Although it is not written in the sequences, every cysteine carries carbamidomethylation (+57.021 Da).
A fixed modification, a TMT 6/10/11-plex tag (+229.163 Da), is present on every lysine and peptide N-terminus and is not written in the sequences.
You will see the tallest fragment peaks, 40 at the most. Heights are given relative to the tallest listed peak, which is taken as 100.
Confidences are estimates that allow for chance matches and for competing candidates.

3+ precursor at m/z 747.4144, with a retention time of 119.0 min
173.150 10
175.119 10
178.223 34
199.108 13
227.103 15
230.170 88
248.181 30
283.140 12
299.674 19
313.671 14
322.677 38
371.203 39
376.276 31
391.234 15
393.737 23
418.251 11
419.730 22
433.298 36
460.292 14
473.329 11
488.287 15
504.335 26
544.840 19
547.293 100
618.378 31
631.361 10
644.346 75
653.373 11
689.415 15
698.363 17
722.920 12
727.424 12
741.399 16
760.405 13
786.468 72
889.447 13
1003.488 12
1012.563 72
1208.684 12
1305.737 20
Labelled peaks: y1 +K at 376.276 | y2 +G at 433.298 | y3 +A at 504.335 | y4 +N at 618.378 | y5 +A at 689.415 | y6 +P at 786.468 | y6++ at 393.737 | y8 +PE at 1012.563 | y10 +PV at 1208.684 | y11 +P at 1305.737 | y11++ at 653.373 | b2 +ST at 418.251 | b3 +E at 547.293 | b4 +P at 644.346 | b5 +P at 741.399 | int. EP-CO at 199.108 | int. EP at 227.103 | int. PAN at 283.140 | int. PPPV at 391.234 | int. PPPPV at 488.287 | tag ion at 230.170
Best match: STEPPPPPPVPEPANAGK (prob. 99%)
Molecular formula: C96[13C]8H164N22[15N]2O30; Intensity explained: 67%; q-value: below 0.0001; Protein: General transcription factor II-I (Gtf2i, Q9ESZ8); Taxon: Mus musculus; Residues the ladder does not order: S1-T2, P9-V10, P11-E12

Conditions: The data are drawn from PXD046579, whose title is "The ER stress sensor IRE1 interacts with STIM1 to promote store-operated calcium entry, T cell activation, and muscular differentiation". Organism of origin: Mus musculus. The sample: strain: mouse embryonic fibroblasts; material: cells; medium: 25 mM glucose medium; extract: Fe-NTA phosphopeptide enrichment; mixed genotypes: IRE1 knockout and IRE1 knockout with IRE1-HA re-expression. Protease used: trypsin. Fragmentation was carried out by HCD, with Orbitrap Fusion Lumos as the instrument.